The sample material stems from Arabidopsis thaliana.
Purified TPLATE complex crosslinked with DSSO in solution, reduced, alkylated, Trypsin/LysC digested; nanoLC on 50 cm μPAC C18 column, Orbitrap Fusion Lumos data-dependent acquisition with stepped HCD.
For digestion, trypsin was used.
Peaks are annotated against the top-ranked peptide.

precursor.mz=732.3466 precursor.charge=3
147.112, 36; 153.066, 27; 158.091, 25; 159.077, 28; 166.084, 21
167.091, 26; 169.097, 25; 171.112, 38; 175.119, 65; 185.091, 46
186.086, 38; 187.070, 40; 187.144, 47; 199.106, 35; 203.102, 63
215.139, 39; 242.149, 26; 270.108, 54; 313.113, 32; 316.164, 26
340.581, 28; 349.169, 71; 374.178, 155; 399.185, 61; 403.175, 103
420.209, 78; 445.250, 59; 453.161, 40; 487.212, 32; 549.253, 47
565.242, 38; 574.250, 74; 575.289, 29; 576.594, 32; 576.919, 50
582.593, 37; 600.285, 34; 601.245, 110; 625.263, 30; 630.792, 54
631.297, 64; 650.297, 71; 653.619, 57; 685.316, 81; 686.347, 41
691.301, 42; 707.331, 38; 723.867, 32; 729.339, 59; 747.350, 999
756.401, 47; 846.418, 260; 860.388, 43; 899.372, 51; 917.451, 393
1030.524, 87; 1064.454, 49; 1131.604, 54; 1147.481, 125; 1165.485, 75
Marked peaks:
y1 +K 147.112
y3 +SD 349.169
y4 +A 420.209
y5 +E 549.253
y6 +T 650.297
y7 +P 747.350
y7²⁺ 374.178
y8 +V 846.418
y9 +A 917.451
y10 +L 1030.524
y11 +T 1131.604
b2 +TT 203.102
b12 1064.454
b13 +T 1165.485
y3-H2O²⁺ 166.084
y4-NH3 403.175
y7-H2O 729.339
b2-H2O 185.091
b10-H2O 860.388
b13-H2O 1147.481
internal QG-CO 158.091
internal AS 159.077
internal AV 171.112
internal QG 186.086
internal GE 187.070
internal TL-CO 187.144
internal PT 199.106
internal TL 215.139
internal PTEA 399.185
internal PTEASD 601.245
Best candidate: TTQGSGASSTGETLAVPTEASDK (confident, 99%)
Calculated mass: 2194.0237 Da | Matched intensity: 72% | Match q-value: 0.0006 | Peptide ends: one end was not made by the enzyme | Order not fixed by the main ion series: Q3-E12, S21-D22